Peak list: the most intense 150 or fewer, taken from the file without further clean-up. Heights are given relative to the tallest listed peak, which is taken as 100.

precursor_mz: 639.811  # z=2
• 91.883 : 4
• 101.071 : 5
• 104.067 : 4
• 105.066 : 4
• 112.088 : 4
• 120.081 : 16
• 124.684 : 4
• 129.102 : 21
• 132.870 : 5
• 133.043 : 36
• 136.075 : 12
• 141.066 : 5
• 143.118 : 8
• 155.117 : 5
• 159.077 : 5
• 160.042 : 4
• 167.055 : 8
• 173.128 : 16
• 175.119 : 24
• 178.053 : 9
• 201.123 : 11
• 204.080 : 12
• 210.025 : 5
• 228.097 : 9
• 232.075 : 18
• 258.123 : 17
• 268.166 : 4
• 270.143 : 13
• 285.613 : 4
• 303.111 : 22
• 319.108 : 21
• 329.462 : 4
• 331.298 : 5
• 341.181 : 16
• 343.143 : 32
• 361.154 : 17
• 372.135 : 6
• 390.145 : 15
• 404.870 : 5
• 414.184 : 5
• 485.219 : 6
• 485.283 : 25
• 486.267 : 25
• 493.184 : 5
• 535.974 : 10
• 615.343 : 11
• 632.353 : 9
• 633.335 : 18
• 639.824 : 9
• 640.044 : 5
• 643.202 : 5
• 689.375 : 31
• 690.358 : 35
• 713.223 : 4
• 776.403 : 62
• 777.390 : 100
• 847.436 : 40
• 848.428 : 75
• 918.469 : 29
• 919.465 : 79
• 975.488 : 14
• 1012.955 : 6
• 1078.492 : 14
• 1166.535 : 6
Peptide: not identified
Precursor neutral mass: 1277.607 Da

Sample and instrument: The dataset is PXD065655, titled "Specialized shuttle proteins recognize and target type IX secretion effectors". The sample analysed here came from Flavobacterium johnsoniae. The sample: strain: CJ1827 (streptomycin-resistant derivative of ATCC 17061); material: cell lysate; medium: Casitone Yeast Extract (CYE); extract: anti-GFP co-immunoprecipitation after DSSO cross-linking. Proteolysis: trypsin. Instrument = Q Exactive Plus. Processing: isotope clusters collapsed and converted to charge 1; other peaks left as measured.